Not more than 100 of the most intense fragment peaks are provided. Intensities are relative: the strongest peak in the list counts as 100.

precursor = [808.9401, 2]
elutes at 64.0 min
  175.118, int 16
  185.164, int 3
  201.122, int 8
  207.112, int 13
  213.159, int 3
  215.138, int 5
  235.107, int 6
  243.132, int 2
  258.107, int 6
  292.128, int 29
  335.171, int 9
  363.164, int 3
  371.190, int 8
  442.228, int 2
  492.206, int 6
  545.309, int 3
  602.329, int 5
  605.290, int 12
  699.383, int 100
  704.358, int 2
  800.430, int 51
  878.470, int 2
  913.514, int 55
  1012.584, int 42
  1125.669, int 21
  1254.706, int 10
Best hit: AYGAELVLTPGPLGMK (0.99)
Elemental formula: C74H121N17O21S; Theoretical neutral mass: 1615.8644 Da; Intensity explained: 93%; Backbone bonds with an ion: 11 of 15; Neutral mass: 1615.866 Da; Stretches of unproven order: A1-Y2, P12-L13, G14-K16
Labelled peaks: int(LV-CO) (185.16), a2 (207.11), int(LV) (213.16), int(LT) (215.14), b2 (235.11), int(EL) (243.13), int(GAE) (258.11), b3 (292.13), y3 (335.17), b4 (363.16), int(GAEL) (371.19), b5 (492.21), y5 (545.31), y6 (602.33), b6 (605.29), y7 (699.38), b7 (704.36), y8 (800.43), y9 (913.51), y10 (1012.58), y11 (1125.67), y12 (1254.71)

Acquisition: Sample conditions: organism: Homo sapiens; material: dental calculus (ancient). Digested with trypsin. Analysis was carried out on Q Exactive HF.